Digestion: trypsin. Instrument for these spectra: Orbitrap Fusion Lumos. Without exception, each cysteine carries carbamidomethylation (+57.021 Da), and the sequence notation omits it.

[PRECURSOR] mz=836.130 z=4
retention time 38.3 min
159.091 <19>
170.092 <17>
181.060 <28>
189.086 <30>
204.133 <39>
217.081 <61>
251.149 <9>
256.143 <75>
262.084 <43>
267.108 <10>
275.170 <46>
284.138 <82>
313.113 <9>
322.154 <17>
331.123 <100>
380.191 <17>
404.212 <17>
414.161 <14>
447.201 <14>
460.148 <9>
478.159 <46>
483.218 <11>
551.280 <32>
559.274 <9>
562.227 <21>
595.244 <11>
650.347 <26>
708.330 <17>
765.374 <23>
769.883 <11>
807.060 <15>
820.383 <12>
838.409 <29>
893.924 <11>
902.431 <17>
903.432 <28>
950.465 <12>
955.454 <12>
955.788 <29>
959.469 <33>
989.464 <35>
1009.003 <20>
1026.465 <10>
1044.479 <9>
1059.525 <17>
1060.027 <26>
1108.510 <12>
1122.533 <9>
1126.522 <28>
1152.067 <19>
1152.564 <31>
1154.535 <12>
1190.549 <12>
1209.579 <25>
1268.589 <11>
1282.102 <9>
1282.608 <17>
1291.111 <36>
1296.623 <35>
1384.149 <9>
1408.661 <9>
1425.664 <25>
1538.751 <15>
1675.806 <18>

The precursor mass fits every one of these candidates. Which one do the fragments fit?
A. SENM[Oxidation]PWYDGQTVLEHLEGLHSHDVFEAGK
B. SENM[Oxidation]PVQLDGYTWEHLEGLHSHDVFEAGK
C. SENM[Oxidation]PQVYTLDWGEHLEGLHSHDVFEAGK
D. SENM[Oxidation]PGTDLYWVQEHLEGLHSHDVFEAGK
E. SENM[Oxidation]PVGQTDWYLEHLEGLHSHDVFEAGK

Final answer: A, SENM[Oxidation]PWYDGQTVLEHLEGLHSHDVFEAGK. Number of matched b and y ions: 27 for A, 22 for B, 22 for C, 22 for D and 23 for E.

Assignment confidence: near certain, 99%
Peak identities: 204.133 y2, 275.170 y3, 404.212 y4, 551.280 y5, 650.347 y6, 765.374 y7, 902.431 y8, 989.464 y9, 1126.522 y10, 1296.623 y12, 1425.664 y13, 1538.751 y14, 769.883 y14 2+, 1675.806 y15, 838.409 y15 2+, 559.274 y15 3+, 959.469 y17 2+, 1009.003 y18 2+, 1059.525 y19 2+, 1152.067 y21 2+, 1209.579 y22 2+, 1291.111 y23 2+, 1384.149 y24 2+, 955.454 y25 3+, 217.081 b2, 331.123 b3, 478.159 b4, 893.924 y16-H2O 2+, 950.465 y17-H2O 2+, 1282.102 y23-H2O 2+, 1282.608 y23-NH3 2+, 313.113 b3-H2O, 414.161 b4-CH4SO, 460.148 b4-H2O, 189.086 a2, 251.149 int. HL, 256.143 int. PW-CO, 262.084 int. NM[Oxidation], 267.108 int. EH, 284.138 int. PW, 380.191 int. LEH, 447.201 int. PWY, 562.227 int. PWYD, 159.091 imm(W), 955.788 y25 3+ iso1, 1060.027 y19 2+ iso1, 1152.564 y21 2+ iso1